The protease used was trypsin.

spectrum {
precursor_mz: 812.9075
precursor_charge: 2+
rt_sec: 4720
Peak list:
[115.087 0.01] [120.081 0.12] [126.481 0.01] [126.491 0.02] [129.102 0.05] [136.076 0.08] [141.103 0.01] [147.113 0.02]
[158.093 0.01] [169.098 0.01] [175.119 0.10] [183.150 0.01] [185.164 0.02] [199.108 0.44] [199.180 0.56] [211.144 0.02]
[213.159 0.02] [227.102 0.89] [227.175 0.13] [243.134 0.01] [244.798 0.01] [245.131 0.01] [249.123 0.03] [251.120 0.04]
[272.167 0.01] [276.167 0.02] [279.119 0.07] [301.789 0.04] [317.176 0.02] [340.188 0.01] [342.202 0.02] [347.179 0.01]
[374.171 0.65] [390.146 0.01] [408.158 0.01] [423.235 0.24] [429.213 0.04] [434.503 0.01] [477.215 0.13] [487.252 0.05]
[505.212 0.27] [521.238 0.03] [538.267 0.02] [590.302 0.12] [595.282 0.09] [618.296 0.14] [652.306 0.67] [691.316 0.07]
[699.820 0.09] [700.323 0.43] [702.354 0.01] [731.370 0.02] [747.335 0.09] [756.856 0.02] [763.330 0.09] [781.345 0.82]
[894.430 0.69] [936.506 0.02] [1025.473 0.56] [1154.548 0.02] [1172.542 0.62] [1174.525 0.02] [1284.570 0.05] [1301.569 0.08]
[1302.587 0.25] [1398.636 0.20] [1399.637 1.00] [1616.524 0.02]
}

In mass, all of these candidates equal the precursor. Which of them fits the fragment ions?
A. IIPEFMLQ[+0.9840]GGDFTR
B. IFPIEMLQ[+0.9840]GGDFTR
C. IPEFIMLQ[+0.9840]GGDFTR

The answer is A.

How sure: 99%
Assignments: y1 175.119, y2 276.167, y3 423.235, y4 538.267, y5 595.282, y6 652.306, y7 781.345, y8 894.430, y9 1025.473, y10 1172.542, y11 1301.569, y12 1398.636, y12²⁺ 699.820, b2 227.175, b6 731.370, y1-NH3 158.093, y4-NH3 521.238, y7-H2O 763.330, y11-NH3 1284.570, y12-NH3²⁺ 691.316, a2 199.180, internal IP-CO 183.150, internal PE-CO 199.108, internal IP 211.144, internal PE 227.102, internal LQ[+0.9840] 243.134, internal ML 245.131, internal FT 249.123, internal IPE 340.188, internal PEF 374.171, internal EFM-H2O 390.146, internal EFM 408.158, internal IPEF 487.252, internal PEFM 505.212, internal PEFML 618.296, internal PEFMLQ[+0.9840] 747.335, imm F 120.081